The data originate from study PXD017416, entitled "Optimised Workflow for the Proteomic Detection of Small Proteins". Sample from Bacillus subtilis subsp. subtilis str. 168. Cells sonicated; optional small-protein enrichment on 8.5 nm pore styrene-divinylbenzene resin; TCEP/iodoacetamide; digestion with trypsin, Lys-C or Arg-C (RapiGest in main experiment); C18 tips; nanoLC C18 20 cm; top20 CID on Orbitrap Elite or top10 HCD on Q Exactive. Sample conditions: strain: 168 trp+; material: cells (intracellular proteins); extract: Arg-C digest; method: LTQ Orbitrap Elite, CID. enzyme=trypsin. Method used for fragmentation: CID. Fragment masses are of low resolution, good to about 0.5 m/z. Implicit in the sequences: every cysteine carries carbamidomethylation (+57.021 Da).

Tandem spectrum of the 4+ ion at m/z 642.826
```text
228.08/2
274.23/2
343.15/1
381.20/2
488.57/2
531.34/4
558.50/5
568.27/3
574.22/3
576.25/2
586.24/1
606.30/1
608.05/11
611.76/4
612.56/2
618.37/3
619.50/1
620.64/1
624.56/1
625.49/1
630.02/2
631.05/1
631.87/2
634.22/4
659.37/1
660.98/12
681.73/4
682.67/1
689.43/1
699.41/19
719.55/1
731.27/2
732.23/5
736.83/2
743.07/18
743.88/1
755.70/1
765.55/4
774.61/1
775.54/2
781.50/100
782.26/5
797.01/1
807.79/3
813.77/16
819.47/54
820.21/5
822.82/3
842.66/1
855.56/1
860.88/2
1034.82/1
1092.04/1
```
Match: LNDMDFIEKTFVNAALKSGAEVR, firm, 99%
Modifications: none
Monoisotopic mass: 2567.3054 Da
Explained intensity: 75%
Bonds covered: 13 of 22
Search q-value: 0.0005
Source protein: S-adenosylmethionine decarboxylase proenzyme (speH, O34426)
Position in protein: 20-42
Stretches of unproven order: M4-D5, E8-K9, N13-A14, A15-K17, G19-R23
Peak labels: 228.08 (b2); 531.34 (y5); 558.50 (y11^2+); 574.22 (y16^3+); 608.05 (y12^2+); 611.76 (y17^3+); 618.37 (y6); 619.50 (y6 13C); 660.98 (y18^3+); 681.73 (y13^2+); 699.41 (y19^3+ or b19^3+); 732.23 (y14^2+); 743.07 (y20^3+); 781.50 (y21^3+); 819.47 (y22^3+); 820.21 (b14^2+)